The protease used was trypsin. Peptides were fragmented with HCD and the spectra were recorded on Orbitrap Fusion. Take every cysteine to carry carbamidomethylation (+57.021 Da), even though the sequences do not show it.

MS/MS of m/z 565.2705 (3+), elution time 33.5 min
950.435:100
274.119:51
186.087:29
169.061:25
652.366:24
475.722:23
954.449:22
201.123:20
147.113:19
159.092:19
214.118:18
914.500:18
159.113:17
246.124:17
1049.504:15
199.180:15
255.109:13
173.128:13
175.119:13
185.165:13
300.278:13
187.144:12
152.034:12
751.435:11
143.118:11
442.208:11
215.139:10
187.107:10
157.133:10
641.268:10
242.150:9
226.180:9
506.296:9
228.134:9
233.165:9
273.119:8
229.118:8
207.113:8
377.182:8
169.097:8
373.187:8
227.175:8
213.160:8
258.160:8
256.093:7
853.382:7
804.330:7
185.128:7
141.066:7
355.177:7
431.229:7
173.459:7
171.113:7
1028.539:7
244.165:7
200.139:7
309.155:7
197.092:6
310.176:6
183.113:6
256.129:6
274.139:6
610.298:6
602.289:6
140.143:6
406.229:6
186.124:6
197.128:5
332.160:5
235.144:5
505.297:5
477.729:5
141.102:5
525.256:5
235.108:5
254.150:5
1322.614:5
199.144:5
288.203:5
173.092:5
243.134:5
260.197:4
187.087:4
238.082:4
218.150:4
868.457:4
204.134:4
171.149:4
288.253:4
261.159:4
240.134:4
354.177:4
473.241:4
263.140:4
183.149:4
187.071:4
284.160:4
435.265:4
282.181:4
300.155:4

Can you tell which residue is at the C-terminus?
Lysine [K].

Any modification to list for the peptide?
No, none.

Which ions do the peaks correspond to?
| m/z | ion |
|---|---|
| 147.11 | y1 |
| 159.09 | immonium W |
| 169.06 | b2-NH3 |
| 186.09 | b2 |
| 255.11 | b3-H2O |
| 256.09 | b3-NH3 |
| 256.13 | internal SVS-H2O |
| 273.12 | b3 |
| 274.14 | internal SVS |
| 310.18 | y2 |
| 354.18 | b4-H2O |
| 355.18 | internal VSW-H2O |
| 373.19 | internal VSW |
| 473.24 | y3 |
| 475.72 | y7²⁺ |
| 525.26 | y8²⁺ |
| 610.30 | y4 |
| 641.27 | internal PNEHY |
| 804.33 | internal PNEHYY |
| 853.38 | y6 |
| 950.44 | y7 |
| 1049.50 | y8 |
| 1322.61 | y10 |

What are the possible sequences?
  GQSVSWVPNEHYYK - secure